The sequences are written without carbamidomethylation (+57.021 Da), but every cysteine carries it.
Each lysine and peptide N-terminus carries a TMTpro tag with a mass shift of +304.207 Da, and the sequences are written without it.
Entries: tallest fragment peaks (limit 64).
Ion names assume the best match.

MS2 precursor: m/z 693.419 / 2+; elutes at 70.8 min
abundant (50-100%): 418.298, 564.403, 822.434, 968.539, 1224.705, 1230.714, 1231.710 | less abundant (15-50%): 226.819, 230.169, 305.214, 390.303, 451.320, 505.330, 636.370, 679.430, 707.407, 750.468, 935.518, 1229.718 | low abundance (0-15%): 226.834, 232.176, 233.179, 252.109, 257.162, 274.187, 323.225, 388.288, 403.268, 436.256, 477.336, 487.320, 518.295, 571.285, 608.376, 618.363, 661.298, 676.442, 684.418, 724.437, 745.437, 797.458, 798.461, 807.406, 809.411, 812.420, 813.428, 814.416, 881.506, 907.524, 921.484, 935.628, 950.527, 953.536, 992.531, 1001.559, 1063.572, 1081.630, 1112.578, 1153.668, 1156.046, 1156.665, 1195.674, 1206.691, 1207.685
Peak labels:
451.320,y1
564.403,y2
679.430,y3
750.468,y4
881.506,y5
968.539,y6
418.298,b1
505.330,b2
636.370,b3
707.407,b4
822.434,b5
935.518,b6
950.527,y6-18
487.320,b2-18
618.363,b3-18
390.303,a1
477.336,a2
608.376,a3
907.524,a6
684.418,precursor-18^2
305.214,tag ion
Best match: ISMADLK
Chance of being right: 0.99
Matched intensity: 54%; Order not fixed by the main ion series: none

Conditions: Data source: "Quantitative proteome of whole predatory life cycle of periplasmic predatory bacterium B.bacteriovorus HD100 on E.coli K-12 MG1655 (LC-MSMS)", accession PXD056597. The sample was obtained from Bdellovibrio bacteriovorus HD100. Sample details: strain: HD100 and K-12 MG1655; material: cell pellet; genotype: wild type; medium: Ca/HEPES buffer. The digestion used trypsin. Instrument: Orbitrap Fusion Lumos.